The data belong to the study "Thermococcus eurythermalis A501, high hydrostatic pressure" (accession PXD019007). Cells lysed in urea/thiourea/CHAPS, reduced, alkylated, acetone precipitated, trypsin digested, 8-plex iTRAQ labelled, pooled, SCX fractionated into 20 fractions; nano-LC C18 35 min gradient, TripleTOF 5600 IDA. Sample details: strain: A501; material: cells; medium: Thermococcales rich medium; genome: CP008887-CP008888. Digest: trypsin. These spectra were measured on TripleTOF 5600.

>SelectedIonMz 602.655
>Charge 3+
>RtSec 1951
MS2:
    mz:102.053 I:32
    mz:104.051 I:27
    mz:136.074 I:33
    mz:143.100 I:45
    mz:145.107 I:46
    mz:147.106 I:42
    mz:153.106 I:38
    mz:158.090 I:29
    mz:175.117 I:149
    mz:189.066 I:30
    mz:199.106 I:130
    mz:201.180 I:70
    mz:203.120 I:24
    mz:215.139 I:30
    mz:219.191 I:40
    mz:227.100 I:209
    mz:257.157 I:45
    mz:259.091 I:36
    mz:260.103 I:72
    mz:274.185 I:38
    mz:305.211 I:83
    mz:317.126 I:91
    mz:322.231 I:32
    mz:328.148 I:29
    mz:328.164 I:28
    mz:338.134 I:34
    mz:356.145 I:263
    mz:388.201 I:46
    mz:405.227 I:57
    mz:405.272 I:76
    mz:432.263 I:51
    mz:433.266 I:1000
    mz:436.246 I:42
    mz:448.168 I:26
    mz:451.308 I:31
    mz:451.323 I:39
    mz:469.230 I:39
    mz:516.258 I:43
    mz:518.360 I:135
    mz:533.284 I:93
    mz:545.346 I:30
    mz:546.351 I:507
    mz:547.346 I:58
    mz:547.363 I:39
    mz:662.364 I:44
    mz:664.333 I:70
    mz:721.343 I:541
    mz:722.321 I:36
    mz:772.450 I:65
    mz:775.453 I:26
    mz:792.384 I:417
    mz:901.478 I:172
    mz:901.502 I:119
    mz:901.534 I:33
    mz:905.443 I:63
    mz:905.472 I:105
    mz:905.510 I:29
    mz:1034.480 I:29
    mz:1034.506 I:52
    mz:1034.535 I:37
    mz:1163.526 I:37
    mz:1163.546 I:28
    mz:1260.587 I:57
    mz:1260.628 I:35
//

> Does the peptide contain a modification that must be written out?
Yes. On the peptide: an iTRAQ 8-plex tag on the N-terminus.

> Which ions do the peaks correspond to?
175.117 (y1 +R), 274.185 (y2 +V), 405.227 (y3 +M), 203.120 (y3(2+)), 533.284 (y4 +Q), 664.333 (y5 +M), 721.343 (y6 +G), 792.384 (y7 +A), 905.472 (y8 +L), 1034.506 (y9 +E), 1163.546 (y10 +E), 1260.628 (y11 +P), 433.266 (b1 +[iTRAQ8plex]-Q), 546.351 (b2 +I), 772.450 (b4 +PE), 901.502 (b5 +E), 158.090 (y1-17), 257.157 (y2-17), 388.201 (y3-17), 516.258 (y4-17), 405.272 (a1), 518.360 (a2), 199.106 (int. PE-28), 227.100 (int. PE), 259.091 (int. EE), 317.126 (int. GMQ), 338.134 (int. PEE-18), 356.145 (int. PEE), 448.168 (int. GMQM), 469.230 (int. IPEE), 102.053 (imm. E), 104.051 (imm. M), 305.211 (intact tag)

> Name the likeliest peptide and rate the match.
[iTRAQ8plex]-QIPEELAGMQMVR
Posterior probability: 99%

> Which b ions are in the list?
b1, b2, b4 and b5.

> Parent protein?
ABC transporter substrate-binding protein (TEU_08000, A0A097QUX1), residues 123 to 135.

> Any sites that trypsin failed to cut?
No missed sites.